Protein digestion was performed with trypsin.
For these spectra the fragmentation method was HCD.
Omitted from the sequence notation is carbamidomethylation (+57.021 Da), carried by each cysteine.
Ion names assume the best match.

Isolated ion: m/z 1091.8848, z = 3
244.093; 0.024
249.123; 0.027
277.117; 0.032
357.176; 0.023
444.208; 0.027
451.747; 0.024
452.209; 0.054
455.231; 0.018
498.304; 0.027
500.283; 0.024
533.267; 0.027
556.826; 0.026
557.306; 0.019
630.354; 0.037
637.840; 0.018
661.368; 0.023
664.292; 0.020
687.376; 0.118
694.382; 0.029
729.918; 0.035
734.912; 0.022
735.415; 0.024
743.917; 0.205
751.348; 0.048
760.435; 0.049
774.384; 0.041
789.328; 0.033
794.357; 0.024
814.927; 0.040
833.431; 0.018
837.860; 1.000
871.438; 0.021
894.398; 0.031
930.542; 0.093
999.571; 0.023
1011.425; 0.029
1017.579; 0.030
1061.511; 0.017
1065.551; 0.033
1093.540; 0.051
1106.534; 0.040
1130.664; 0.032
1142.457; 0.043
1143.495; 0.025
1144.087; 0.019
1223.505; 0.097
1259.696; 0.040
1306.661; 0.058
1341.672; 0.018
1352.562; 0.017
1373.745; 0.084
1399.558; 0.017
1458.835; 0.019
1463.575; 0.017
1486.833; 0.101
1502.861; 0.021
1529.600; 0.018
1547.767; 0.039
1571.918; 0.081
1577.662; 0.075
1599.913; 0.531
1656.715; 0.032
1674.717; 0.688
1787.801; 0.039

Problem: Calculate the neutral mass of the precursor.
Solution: It is 3272.633 Da, since (m/z − 1.00728) × 3 gives that value.

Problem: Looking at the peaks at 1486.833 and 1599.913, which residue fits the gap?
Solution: The peaks are 113.080 apart, matching leucine or isoleucine (L/I) with residue mass 113.084.

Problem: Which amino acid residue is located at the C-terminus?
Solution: K, that is, lysine.

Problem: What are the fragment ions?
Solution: 1011.425 y8, 1223.505 y10, 1352.562 y11, 1577.662 y13, 789.328 y13++, 1674.717 y14, 837.860 y14++, 1787.801 y15, 894.398 y15++, 498.304 b4, 661.368 b5, 760.435 b6, 930.542 b8, 1017.579 b9, 1130.664 b10, 1259.696 b11, 630.354 b11++, 1373.745 b12, 687.376 b12++, 1486.833 b13, 743.917 b13++, 1599.913 b14, 1463.575 y12-NH3, 1656.715 y14-H2O, 999.571 b9-H2O, 500.283 b9-H2O++, 556.826 b10-H2O++, 734.912 b13-H2O++, 1458.835 a13, 1571.918 a14, 244.093 internal EN, 357.176 internal IEN, 444.208 internal SIEN, 664.292 internal PPQEPD, 735.415 b13-H2O++ 13C

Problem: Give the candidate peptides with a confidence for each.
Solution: ERLVYVGISIENIIPPQEPDFSEDQEEK [90%]

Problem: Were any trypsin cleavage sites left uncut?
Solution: The count is 1, after R2.

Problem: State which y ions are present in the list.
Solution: y8, y10, y11, y13, y14 and y15.

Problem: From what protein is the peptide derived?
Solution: Remodeling and spacing factor 1 (RSF1, Q96T23), residues 969 to 996.